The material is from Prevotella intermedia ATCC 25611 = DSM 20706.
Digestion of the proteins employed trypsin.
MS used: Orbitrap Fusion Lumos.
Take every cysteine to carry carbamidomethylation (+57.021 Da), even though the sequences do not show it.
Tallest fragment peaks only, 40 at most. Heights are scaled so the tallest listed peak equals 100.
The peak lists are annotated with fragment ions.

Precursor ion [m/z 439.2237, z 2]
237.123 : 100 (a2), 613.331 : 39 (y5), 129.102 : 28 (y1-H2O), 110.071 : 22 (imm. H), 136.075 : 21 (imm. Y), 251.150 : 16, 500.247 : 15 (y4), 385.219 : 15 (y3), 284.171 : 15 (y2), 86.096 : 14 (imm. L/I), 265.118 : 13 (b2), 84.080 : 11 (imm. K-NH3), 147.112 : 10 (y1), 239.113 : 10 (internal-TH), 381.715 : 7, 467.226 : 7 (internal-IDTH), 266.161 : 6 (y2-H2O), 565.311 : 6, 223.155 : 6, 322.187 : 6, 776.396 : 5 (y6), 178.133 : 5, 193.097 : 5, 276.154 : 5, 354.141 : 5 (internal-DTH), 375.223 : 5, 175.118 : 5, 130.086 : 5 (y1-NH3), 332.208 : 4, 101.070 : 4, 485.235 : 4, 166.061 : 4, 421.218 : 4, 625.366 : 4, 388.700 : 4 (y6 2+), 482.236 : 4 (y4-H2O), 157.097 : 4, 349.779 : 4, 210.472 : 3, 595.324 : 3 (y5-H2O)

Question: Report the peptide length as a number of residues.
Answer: A total of 7 residues.

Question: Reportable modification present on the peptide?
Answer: No, none to report.

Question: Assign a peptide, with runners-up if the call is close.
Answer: TYIDTHK (very high)

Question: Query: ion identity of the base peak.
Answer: The signal at m/z 237.123 is annotated a2: the first 2 residues (TY), charge 1+, minus CO.

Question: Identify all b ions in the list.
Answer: b2.

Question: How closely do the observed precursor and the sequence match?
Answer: That is an error of -1.5 ppm, since the calculated m/z is 439.2243.

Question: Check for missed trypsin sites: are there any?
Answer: None present.